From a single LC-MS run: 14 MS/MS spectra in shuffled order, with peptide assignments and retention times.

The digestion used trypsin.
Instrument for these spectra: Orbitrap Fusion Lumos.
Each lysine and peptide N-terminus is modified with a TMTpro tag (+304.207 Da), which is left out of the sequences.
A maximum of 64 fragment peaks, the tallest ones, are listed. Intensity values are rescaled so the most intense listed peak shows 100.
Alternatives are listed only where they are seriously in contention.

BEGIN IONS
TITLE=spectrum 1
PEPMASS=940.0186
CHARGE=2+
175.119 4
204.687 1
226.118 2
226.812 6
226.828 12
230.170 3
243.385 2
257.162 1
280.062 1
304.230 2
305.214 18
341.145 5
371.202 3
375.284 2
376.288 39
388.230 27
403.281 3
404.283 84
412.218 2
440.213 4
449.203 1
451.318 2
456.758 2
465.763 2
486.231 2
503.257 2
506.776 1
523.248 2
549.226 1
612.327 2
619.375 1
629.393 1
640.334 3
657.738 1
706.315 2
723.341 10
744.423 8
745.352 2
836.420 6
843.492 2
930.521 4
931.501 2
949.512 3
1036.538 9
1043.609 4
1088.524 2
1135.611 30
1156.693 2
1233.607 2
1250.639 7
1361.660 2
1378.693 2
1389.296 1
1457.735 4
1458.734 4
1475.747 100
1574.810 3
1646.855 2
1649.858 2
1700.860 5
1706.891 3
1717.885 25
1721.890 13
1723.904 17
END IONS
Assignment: VPQDVSLIGYDNVR
Reliability: 0.99
Peaks accounted for:
1475.747  y13
404.283  b1
376.288  a1
1135.611  y10
388.230  y3
305.214  whole tag
723.341  y6
1036.538  y9
744.423  b4
1250.639  y11
836.420  y7
341.145  int(PQD)
175.119  y1
1458.734  y13-NH3
1043.609  b7
440.213  int(PQDV)
930.521  b6
1457.735  y13-H2O
949.512  y8
371.202  y3-NH3
640.334  int(PQDVSL)
226.118  int(PQ)
1156.693  b8
706.315  y6-NH3
843.492  b5
1233.607  y11-NH3
931.501  parent-NH3 2+
1378.693  y12
1361.660  y12-NH3
503.257  y4
486.231  y4-NH3
629.393  b3
449.203  int(IGYD)
257.162  y2-NH3
Elution time: 72.0 minutes

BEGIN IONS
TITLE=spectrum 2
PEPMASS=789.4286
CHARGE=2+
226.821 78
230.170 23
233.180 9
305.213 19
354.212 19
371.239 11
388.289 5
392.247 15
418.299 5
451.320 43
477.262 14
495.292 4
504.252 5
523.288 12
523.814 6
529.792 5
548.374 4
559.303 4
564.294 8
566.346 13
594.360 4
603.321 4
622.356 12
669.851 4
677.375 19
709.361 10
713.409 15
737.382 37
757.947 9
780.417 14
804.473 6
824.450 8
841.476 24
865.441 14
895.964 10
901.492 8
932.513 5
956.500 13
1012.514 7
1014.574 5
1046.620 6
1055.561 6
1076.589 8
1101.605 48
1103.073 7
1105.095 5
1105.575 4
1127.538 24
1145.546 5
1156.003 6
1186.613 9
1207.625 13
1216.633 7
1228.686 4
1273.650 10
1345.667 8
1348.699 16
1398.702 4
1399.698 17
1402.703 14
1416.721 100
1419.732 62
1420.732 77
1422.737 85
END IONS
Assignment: SMVDQFDK
Reliability: 0.99
Peaks accounted for:
451.320  y1
737.382  b4
1127.538  b7
841.476  y4
305.213  whole tag
392.247  b1
713.409  y3
780.417  parent-H2O 2+
865.441  b5
956.500  y5
566.346  y2
523.288  b2
622.356  b3
1186.613  y7
824.450  y4-NH3
1012.514  b6
1055.561  y6
594.360  a3
495.292  a2
Elution time: 61.3 minutes

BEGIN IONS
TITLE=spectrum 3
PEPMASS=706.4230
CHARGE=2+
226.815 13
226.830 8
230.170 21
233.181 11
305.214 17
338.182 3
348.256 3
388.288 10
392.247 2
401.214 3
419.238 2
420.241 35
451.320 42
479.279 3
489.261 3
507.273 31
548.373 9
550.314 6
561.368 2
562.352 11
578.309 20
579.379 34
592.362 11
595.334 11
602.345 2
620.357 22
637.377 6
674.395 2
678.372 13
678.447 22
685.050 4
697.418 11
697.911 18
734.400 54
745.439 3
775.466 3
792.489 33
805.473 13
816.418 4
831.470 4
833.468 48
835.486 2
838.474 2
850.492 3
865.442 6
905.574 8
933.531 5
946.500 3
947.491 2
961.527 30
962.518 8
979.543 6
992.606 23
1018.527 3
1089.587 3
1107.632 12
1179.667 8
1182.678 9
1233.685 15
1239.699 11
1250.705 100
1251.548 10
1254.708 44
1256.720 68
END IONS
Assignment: DSINVQK
Reliability: 0.99
Peaks accounted for:
734.400  b4
833.468  b5
451.320  y1
420.241  b1
579.379  y2
792.489  y4
507.273  b2
961.527  b6
992.606  y6
620.357  b3
678.447  y3
697.911  parent-NH3 2+
305.214  whole tag
805.473  a5
592.362  a3
562.352  y2-NH3
697.418  parent-H2O 2+
905.574  y5
933.531  a6
479.279  a2
489.261  b2-H2O
775.466  y4-NH3
392.247  a1
602.345  b3-H2O
561.368  y2-H2O
Elution time: 48.4 minutes

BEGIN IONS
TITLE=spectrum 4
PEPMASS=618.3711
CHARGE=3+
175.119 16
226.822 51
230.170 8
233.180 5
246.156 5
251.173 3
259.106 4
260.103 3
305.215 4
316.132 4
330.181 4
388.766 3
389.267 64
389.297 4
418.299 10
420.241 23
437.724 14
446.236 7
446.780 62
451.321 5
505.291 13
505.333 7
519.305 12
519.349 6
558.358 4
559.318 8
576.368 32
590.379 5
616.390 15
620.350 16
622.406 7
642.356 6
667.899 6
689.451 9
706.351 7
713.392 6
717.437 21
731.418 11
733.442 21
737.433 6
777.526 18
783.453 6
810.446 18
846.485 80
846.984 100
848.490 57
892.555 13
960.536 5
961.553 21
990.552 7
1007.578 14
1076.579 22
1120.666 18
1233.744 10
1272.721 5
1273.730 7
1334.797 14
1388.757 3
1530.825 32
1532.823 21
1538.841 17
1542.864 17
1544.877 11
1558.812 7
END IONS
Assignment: DVTIIDDGKLR
Reliability: 0.99
Peaks accounted for:
389.267  y4 2+
446.780  y5 2+
420.241  b1
1076.579  b7
717.437  y10 2+
961.553  b6
733.442  b4
777.526  y4
1120.666  y7
620.350  b3
175.119  y1
1334.797  y9
1007.578  y6
892.555  y5
519.305  b2
1233.744  y8
990.552  y6-NH3
667.899  y9 2+
783.453  b9 2+
305.215  whole tag
Looks chimeric with: ITGIDSSPAM[+15.9949]IAEAR, 3+, precursor 618.00. Ions: y2 246.156, y4 446.236, b2 519.349, y5 559.318, b3 576.368, b4 689.451, y6 706.351
Elution time: 63.5 minutes

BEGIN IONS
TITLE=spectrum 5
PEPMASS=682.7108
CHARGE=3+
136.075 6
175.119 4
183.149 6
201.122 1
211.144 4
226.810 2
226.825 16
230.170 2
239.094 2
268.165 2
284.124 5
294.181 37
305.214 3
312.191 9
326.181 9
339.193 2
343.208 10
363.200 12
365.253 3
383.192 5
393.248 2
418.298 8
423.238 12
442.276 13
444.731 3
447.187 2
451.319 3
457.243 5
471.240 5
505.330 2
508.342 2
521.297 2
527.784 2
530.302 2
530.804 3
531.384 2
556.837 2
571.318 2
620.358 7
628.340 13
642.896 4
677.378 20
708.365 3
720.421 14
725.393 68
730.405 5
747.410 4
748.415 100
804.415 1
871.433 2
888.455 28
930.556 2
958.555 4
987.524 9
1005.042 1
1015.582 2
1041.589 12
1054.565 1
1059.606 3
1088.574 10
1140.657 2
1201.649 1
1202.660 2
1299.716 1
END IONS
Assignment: LSDGAPLTVYPGEVPAR
Reliability: 0.99
Peaks accounted for:
748.415  b5
725.393  y7
294.181  int(PLT-H2O)
888.455  y8
677.378  b4
720.421  a5
628.340  y6
442.276  y4
363.200  y7 2+
1041.589  b8-H2O
343.208  y3
1088.574  y10
326.181  y3-NH3
987.524  y9
312.191  int(PLT)
418.298  b1
620.358  b3
136.075  imm Y
183.149  int(PL-CO)
730.405  b5-H2O
284.124  int(PGE)
383.192  int(PGEV)
958.555  b7
211.144  int(PL)
175.119  y1
444.731  y8 2+
708.365  y7-NH3
1059.606  b8
305.214  whole tag
505.330  b2
930.556  a7
268.165  int(VPA)
571.318  y5
447.187  int(YPGE)
1140.657  b9-H2O
871.433  y8-NH3
201.122  int(TV)
1201.649  y11
Elution time: 71.2 minutes

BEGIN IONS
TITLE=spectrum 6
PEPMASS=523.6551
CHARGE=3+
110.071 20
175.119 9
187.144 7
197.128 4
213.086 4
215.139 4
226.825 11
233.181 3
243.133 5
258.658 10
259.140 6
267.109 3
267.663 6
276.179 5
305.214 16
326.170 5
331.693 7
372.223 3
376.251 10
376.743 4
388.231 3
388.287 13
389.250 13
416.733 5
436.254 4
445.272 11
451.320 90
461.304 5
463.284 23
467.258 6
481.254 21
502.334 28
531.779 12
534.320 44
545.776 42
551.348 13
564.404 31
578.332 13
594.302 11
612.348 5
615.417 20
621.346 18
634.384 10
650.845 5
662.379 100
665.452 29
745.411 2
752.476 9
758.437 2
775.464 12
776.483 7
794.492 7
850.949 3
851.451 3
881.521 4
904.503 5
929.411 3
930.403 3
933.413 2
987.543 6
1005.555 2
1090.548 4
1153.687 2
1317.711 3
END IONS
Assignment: ASAQLETIK
Reliability: 0.99
Peaks accounted for:
662.379  b4
451.320  y1
534.320  b3
564.404  y2
665.452  y3
463.284  b2
305.214  whole tag
775.464  b5
445.272  b2-H2O
634.384  a4
376.251  b1
794.492  y4
776.483  y4-H2O
187.144  int(TI-CO)
987.543  b7-H2O
243.133  int(LE)
904.503  b6
215.139  int(TI)
197.128  int(TI-H2O)
758.437  b5-NH3
1005.555  b7
Elution time: 56.8 minutes

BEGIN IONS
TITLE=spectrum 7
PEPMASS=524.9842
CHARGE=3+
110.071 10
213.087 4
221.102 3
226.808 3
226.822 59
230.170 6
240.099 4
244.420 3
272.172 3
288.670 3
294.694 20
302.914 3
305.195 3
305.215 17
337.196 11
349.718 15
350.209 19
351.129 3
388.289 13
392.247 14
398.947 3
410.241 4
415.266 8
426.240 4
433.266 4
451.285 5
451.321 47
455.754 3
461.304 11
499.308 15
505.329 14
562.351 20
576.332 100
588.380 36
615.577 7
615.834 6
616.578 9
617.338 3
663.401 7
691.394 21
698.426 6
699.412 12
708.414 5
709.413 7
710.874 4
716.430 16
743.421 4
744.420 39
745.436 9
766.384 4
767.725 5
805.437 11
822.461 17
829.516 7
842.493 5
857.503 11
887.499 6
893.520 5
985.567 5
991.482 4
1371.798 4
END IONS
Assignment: GVDPALQHK
Reliability: 0.99
Peaks accounted for:
576.332  b3
451.321  y1
744.420  b5
588.380  y2
294.694  y2 2+
350.209  y3-NH3 2+
305.215  whole tag
716.430  y3
499.308  y6 2+
699.412  y3-NH3
461.304  b2
857.503  b6
110.071  imm H
415.266  y4 2+
829.516  y4
698.426  y3-H2O
985.567  b7
410.241  int(PALQ)
213.087  int(DP)
Elution time: 45.0 minutes

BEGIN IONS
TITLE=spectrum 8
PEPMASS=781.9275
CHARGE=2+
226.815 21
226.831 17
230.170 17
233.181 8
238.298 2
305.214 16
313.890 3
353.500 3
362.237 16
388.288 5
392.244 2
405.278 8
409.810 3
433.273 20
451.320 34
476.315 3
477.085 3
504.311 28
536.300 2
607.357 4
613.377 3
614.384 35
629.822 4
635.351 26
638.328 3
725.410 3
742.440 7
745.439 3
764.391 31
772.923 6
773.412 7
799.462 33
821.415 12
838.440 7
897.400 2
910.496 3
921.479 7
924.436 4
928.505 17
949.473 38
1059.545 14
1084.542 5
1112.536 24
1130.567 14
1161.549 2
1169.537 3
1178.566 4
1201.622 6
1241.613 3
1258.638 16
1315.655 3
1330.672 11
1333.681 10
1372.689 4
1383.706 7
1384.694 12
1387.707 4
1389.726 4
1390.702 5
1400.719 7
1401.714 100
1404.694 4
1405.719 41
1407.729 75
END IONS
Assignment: GAAMEGQYK
Reliability: 0.99
Peaks accounted for:
949.473  b7
614.384  y2
451.320  y1
799.462  y4
764.391  b5
504.311  b3
635.351  b4
1112.536  b8
433.273  b2
928.505  y5
305.214  whole tag
362.237  b1
1059.545  y6
821.415  b6
405.278  a2
742.440  y3
773.412  parent-NH3 2+
921.479  a7
1201.622  y8
772.923  parent-H2O 2+
1084.542  a8
607.357  a4
910.496  y5-H2O
476.315  a3
725.410  y3-NH3
Elution time: 46.5 minutes

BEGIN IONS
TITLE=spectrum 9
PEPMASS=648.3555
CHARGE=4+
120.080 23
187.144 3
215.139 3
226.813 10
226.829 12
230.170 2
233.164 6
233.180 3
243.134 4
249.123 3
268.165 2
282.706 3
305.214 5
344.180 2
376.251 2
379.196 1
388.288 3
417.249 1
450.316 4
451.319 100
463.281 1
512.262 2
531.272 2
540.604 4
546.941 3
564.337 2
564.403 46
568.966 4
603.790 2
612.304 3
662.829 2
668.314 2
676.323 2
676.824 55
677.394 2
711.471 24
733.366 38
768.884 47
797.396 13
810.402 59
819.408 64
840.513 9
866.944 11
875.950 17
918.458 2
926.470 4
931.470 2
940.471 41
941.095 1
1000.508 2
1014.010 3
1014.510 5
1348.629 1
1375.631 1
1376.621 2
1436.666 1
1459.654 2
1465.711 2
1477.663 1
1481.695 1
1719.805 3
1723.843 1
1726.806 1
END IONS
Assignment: ASTMGDREAELATLEFLK
Reliability: 0.99
Peaks accounted for:
451.319  y1
819.408  b13 2+
810.402  b13-H2O 2+
676.824  b10 2+
768.884  b12 2+
564.403  y2
940.471  b15 2+
733.366  b11 2+
711.471  y3
120.080  imm F
875.950  b14 2+
866.944  b14-H2O 2+
840.513  y4
1014.510  b16 2+ M+1
305.214  whole tag
243.134  int(EL)
187.144  int(TL-CO)
612.304  b9 2+
1014.010  b16 2+
215.139  int(TL)
282.706  y2 2+
376.251  b1
512.262  b7 2+
668.314  b10-NH3 2+
1465.711  b11
931.470  b15-H2O 2+
344.180  int(TLE)
603.790  b9-NH3 2+
463.281  b2
Elution time: 83.9 minutes

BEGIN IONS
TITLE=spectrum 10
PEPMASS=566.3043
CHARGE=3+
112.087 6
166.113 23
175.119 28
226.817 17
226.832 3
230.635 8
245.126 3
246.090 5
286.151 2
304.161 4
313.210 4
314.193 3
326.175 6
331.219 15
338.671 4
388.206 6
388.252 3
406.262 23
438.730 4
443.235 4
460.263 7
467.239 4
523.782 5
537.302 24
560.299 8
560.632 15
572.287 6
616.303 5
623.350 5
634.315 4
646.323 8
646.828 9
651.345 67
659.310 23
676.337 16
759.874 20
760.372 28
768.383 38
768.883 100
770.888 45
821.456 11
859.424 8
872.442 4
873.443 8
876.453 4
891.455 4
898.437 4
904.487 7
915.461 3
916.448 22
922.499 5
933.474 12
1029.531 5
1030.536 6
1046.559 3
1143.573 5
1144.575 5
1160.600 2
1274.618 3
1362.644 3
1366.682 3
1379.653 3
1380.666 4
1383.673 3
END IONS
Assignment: TMNLGTVSEERR
Reliability: 0.99
Peaks accounted for:
651.345  b3
175.119  y1
537.302  b2
406.262  b1
166.113  y2 2+
659.310  y5-NH3
916.448  y8-NH3
676.337  y5
560.632  parent-NH3 3+
331.219  y2
933.474  y8
821.456  b5
646.828  y11 2+ M+1
646.323  y11 2+
859.424  y7-NH3
230.635  y3 2+
560.299  parent-H2O 3+
460.263  y3
904.487  b6-H2O
112.087  imm R-NH3
388.206  y6 2+
1030.536  y9-NH3 M+1
1144.575  y10-NH3 M+1
623.350  a3
922.499  b6
523.782  y9 2+
1143.573  y10-NH3
246.090  int(MN)
1029.531  y9-NH3
443.235  y3-NH3
313.210  y2-H2O
338.671  y5 2+
634.315  b3-NH3
438.730  y7 2+
467.239  y8 2+
876.453  y7
314.193  y2-NH3
1046.559  y9
1274.618  y11-NH3
1366.682  b10
915.461  y8-H2O
1160.600  y10
286.151  y4-H2O 2+
Elution time: 46.7 minutes

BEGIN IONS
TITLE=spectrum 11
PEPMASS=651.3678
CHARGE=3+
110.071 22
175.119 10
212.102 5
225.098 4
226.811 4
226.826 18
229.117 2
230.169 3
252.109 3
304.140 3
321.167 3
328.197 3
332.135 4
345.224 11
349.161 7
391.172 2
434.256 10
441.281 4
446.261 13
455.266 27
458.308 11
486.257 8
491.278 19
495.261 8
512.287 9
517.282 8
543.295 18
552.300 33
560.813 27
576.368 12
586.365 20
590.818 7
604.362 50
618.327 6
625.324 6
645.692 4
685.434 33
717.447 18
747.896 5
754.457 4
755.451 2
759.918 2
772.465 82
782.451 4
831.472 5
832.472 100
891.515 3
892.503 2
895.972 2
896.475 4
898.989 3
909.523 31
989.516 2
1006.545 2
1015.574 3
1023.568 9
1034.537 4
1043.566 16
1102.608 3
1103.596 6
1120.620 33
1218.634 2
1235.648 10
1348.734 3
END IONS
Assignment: EGLIDPNHSVQIGIR
Reliability: 0.99
Peaks accounted for:
832.472  b5
772.465  y7
604.362  b3
685.434  y6
1120.620  y10
552.300  y10-NH3 2+
909.523  y8
560.813  y10 2+
455.266  y8 2+
110.071  imm H
586.365  y5
491.278  b2
717.447  b4
1043.566  b7
446.261  y8-H2O 2+
576.368  a3
345.224  y3
458.308  y4
175.119  y1
434.256  b1
1235.648  y11
512.287  y9 2+
1023.568  y9
590.818  b8 2+
349.161  int(PNH)
1103.596  y10-NH3
618.327  y11 2+
625.324  b9-H2O 2+
212.102  int(PN)
747.896  b11 2+
645.692  parent-NH3 3+
441.281  y4-NH3
225.098  int(HS)
754.457  y7-H2O
252.109  int(NH)
1348.734  y12
328.197  y3-NH3
891.515  y8-H2O
1102.608  y10-H2O
1015.574  a7
229.117  int(ID)
1006.545  y9-NH3
892.503  y8-NH3
759.918  y14 2+
Elution time: 65.0 minutes

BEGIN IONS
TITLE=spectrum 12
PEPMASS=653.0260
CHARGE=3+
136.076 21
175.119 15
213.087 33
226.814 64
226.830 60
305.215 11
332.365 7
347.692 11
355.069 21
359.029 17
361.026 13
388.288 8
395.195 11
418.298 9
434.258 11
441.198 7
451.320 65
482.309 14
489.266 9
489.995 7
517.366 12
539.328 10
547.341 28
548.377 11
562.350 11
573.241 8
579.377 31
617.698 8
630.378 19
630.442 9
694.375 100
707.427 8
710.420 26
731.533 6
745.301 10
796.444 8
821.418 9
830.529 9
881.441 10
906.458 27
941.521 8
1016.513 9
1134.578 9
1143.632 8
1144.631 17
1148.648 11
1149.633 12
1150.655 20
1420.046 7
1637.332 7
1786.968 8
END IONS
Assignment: ELM[+15.9949]PDVELMQK
Reliability: 0.99
Peaks accounted for:
694.375  b3
451.320  y1
579.377  y2
547.341  b2
906.458  b5
710.420  y3
630.378  b3-CH4SO
305.215  whole tag
434.258  b1
562.350  y2-NH3
1134.578  b7
941.521  b6-CH4SO
441.198  int(PDVE)
Elution time: 72.0 minutes

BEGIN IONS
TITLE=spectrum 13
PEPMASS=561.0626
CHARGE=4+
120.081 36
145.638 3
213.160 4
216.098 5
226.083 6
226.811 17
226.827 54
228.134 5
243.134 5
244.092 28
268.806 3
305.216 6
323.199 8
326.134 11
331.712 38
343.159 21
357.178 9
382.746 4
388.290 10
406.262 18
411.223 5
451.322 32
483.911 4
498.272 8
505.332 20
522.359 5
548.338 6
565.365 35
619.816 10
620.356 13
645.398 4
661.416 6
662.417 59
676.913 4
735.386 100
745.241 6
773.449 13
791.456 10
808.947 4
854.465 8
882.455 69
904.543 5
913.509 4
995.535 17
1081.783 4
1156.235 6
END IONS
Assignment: TVDDFINEVIEPNK
Reliability: 0.99
Peaks accounted for:
735.386  b4
882.455  b5
662.417  y3
331.712  y3 2+
120.081  imm F
565.365  y2
451.322  y1
244.092  int(NE)
343.159  int(NEV)
505.332  b2
406.262  b1
995.535  b6
773.449  y4-H2O
620.356  b3
791.456  y4
357.178  int(INE)
323.199  y3-NH3 2+
305.216  whole tag
548.338  y2-NH3
226.083  int(NE-H2O)
904.543  y5
216.098  int(NE-CO)
243.134  int(IE)
228.134  int(IN)
213.160  int(VI)
Elution time: 87.2 minutes

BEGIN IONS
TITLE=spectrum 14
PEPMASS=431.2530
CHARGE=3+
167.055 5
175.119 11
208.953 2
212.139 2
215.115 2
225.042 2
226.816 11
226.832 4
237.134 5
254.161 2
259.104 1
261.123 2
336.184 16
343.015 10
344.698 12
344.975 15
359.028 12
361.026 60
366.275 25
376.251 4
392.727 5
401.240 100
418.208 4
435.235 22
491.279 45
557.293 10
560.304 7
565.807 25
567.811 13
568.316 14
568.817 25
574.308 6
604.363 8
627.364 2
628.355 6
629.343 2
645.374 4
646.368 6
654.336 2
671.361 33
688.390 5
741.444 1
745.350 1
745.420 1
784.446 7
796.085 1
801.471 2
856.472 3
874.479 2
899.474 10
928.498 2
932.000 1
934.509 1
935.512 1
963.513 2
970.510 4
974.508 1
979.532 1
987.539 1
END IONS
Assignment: ADLPRPYR
Reliability: 0.95
Peaks accounted for:
401.240  y6 2+
491.279  b2
671.361  y5-NH3
435.235  y3
336.184  y5-NH3 2+
344.698  y5 2+
175.119  y1
899.474  y7-NH3
604.363  b3
784.446  y6-NH3
574.308  y4-NH3
392.727  y6-NH3 2+
688.390  y5
418.208  y3-NH3
376.251  b1
254.161  int(PR)
801.471  y6
261.123  int(PY)
Elution time: 44.0 minutes